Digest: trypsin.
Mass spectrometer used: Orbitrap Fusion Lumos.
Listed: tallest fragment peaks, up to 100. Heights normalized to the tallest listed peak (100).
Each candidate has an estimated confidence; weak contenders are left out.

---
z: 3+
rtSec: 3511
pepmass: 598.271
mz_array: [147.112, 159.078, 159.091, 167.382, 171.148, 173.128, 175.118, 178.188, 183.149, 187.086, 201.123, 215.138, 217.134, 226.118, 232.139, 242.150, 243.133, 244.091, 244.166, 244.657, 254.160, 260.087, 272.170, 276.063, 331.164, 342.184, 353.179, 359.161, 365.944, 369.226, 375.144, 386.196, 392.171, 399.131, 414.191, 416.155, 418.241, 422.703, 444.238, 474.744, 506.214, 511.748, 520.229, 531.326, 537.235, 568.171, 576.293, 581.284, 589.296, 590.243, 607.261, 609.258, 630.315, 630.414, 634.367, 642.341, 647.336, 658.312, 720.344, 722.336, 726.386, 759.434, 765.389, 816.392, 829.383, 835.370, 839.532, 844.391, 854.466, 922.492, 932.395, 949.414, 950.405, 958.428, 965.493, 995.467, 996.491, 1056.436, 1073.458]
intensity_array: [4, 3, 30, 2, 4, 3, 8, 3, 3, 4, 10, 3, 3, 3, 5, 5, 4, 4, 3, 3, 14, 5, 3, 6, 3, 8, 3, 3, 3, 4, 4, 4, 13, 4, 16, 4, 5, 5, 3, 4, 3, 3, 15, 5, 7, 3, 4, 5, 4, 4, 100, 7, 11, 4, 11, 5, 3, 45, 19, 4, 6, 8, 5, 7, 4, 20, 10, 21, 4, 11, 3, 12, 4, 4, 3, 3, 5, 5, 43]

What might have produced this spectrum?
- RPC(+57.02)PFWNDISQC(+57.02)GR (very high, 99%)

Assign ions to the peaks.
159.091 Imm-W, 173.128 IS-CO internal, 175.118 y1+, 201.123 IS internal, 232.139 y2+, 254.160 b2+, 375.144 y3-NH3+, 386.196 a3+, 392.171 y3+, 414.191 b3+, 416.155 WND internal, 422.703 b6++, 520.229 y4+, 537.235 b8++, 607.261 y5+, 630.315 a5+, 658.312 b5+, 720.344 y6+, 816.392 a6+, 835.370 y7+, 844.391 b6+, 932.395 y8-NH3+, 949.414 y8+, 958.428 b7+, 1056.436 b8-NH3+, 1073.458 b8+